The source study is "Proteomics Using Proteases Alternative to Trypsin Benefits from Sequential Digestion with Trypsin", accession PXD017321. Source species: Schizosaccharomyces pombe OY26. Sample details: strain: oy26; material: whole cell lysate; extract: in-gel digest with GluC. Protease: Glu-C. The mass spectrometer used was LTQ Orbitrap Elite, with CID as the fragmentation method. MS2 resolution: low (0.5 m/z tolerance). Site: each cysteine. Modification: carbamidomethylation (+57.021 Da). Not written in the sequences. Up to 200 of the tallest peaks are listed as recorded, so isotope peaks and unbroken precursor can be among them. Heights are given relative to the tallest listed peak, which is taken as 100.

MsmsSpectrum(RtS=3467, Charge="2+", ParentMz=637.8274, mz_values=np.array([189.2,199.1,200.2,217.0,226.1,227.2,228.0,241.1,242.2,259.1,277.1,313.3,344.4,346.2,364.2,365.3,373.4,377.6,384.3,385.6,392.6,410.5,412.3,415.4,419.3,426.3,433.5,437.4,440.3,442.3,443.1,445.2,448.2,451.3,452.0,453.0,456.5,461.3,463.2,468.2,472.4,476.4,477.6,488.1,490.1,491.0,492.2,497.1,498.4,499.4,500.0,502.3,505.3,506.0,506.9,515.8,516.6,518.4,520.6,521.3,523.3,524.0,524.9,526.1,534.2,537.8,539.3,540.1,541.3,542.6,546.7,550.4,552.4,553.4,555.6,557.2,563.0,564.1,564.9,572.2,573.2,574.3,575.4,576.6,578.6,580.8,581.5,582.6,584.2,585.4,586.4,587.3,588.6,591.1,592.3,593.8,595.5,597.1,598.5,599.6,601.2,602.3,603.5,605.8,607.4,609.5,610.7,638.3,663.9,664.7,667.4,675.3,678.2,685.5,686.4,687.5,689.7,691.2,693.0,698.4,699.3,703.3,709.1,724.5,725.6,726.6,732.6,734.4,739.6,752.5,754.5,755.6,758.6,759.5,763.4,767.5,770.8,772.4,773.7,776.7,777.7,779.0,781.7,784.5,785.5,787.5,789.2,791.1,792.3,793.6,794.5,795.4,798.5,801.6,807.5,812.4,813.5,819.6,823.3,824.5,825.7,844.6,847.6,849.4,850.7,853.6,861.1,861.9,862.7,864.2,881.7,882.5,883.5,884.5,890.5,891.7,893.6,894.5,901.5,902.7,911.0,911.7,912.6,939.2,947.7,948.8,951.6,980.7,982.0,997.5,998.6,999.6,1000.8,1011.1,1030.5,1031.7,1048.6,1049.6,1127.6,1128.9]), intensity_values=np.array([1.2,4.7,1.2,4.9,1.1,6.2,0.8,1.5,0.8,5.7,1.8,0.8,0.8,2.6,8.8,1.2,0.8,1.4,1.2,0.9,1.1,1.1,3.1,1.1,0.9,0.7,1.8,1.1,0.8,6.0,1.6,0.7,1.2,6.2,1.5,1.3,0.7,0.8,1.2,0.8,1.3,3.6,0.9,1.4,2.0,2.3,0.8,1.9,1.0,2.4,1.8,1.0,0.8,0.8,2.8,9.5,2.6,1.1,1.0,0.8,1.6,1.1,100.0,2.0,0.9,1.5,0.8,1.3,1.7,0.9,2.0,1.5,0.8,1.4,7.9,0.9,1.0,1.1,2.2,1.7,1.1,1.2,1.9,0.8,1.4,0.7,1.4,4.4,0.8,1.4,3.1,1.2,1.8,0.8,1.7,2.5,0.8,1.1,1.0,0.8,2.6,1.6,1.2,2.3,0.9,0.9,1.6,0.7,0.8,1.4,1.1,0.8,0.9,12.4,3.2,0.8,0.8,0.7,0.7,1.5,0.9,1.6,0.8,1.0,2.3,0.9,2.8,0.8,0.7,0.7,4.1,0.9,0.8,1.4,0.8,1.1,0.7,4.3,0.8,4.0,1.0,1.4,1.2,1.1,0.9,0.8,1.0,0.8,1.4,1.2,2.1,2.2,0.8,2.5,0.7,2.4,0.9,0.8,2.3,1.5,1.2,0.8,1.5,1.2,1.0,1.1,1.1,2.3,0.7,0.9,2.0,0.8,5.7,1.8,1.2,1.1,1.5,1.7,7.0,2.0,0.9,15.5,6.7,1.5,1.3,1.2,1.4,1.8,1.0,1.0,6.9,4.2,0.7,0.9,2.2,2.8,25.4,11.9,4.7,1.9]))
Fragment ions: 227.2 b2 | 259.1 y2-18 | 346.2 y3-18 | 364.2 y3 | 365.3 y3 isotope | 476.4 y9^2 | 515.8 y10-18^2 | 524.9 y10^2 | 725.6 b7 | 726.6 b7 isotope | 794.5 b8-18 | 795.4 b8-17 | 812.4 b8 | 813.5 b8 isotope | 823.3 y8 | 824.5 y8 isotope | 911.7 b9 | 912.6 b9 isotope | 998.6 b10 | 999.6 b10 isotope | 1030.5 y10-18 | 1048.6 y10 | 1049.6 y10 isotope | 1127.6 b11
Likeliest peptide: LLPKADSSVSEE (confidence 99%)
Modified residues: none
Chemical formula: C54H91N13O22
Monoisotopic mass: 1273.6402 Da
Mass error: +0.1 ppm
Bond coverage: 8 of 11
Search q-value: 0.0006
Protein match: Ubiquitin carboxyl-terminal hydrolase 14 (ubp14, Q11119)
Protein positions: 632-643
Protein's organism: Schizosaccharomyces pombe
Order not fixed by the main ion series: A5-S7